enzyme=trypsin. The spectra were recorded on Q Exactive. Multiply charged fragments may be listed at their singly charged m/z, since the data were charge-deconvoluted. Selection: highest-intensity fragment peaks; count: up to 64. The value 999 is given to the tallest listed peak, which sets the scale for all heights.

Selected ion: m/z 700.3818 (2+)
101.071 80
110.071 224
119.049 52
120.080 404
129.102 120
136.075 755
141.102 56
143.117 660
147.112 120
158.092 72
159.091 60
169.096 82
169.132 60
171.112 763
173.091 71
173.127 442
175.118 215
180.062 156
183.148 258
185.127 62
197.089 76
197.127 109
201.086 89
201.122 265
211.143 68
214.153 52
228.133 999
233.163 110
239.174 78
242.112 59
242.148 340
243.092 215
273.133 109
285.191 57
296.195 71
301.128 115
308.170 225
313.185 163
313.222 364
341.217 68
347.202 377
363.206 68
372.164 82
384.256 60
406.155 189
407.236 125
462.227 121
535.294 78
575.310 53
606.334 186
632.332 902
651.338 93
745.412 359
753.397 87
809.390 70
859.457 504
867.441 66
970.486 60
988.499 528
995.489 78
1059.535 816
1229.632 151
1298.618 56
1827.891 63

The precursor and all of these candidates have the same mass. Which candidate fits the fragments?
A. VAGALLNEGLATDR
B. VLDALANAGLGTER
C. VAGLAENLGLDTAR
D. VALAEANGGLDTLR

(C)
How many b and y ions match? 8 for A, 4 for B, 13 for C and 3 for D.

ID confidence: firm, 99%
Assignments:
143.12	a2
158.09	y1-NH3
171.11	b2
173.09	TA internal
175.12	y1
185.13	LA internal
201.09	AE internal
228.13	b3
242.15	AGL internal
313.19	AGLA internal
313.22	a4
341.22	b4
347.20	y3
462.23	y4
575.31	y5
632.33	y6
745.41	y7
859.46	y8
970.49	y9-H2O
988.50	y9
1059.54	y10
1229.63	y12